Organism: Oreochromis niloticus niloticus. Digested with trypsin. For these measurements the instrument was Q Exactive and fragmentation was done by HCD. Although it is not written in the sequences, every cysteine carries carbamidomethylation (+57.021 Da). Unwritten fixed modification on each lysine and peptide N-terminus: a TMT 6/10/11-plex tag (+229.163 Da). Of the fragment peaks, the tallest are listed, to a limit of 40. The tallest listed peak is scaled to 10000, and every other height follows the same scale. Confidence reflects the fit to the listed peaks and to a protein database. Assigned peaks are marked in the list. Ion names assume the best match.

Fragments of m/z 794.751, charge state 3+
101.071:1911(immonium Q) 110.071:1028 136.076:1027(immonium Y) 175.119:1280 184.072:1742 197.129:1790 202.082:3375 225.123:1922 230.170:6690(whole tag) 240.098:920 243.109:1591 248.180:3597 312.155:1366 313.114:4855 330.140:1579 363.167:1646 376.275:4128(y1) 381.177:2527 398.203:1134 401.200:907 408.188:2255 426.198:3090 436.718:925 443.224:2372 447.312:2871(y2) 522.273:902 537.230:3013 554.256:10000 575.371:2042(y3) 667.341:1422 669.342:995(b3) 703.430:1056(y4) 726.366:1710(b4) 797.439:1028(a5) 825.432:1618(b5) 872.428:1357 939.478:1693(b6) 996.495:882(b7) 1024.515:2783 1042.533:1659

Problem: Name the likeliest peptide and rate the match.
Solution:
1. FYEGVNGPTTQQQQQAK (99%)

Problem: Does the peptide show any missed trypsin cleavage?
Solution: It has none.